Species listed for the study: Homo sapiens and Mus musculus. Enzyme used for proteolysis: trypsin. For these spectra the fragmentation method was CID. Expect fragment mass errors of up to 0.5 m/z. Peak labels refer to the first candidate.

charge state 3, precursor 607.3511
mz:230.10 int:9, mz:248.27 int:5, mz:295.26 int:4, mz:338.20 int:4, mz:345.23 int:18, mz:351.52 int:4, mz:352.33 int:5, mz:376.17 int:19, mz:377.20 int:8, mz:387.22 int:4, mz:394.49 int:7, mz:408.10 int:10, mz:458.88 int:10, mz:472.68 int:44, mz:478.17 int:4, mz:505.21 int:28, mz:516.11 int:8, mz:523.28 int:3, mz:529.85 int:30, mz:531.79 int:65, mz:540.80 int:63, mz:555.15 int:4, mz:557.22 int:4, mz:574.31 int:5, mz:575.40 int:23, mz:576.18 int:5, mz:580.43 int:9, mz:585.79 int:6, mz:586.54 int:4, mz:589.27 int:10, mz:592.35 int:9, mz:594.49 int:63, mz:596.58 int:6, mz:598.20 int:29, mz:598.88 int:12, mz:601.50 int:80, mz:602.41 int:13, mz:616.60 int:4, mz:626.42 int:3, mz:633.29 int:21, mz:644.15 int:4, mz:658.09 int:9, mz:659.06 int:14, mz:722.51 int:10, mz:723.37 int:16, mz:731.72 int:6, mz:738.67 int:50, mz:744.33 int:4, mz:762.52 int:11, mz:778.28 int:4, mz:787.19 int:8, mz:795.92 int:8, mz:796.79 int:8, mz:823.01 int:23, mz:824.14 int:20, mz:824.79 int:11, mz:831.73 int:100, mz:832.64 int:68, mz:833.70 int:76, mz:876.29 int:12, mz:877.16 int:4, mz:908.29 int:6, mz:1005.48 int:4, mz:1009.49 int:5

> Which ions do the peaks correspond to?
376.17 -> y1, 505.21 -> y2, 633.29 -> y3, 762.52 -> y4, 876.29 -> y5, 1005.48 -> y6, 738.67 -> y8++, 345.23 -> b1, 408.10 -> b3++, 472.68 -> b4++, 529.85 -> b5++, 594.49 -> b6++, 658.09 -> b7++, 723.37 -> b8++, 744.33 -> y4-H2O, 601.50 -> p-H2O+++, 877.16 -> y5 isotope

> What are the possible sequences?
[TMT6plex]-DK[TMT6plex]LENEQEK[TMT6plex], probability 99%

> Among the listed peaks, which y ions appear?
y1, y2, y3, y4, y5, y6 and y8.

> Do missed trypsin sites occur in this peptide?
1 left uncut: after K2.

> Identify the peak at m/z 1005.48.
The signal at m/z 1005.48 is annotated y6: the last 6 residues (ENEQEK), charge 1+.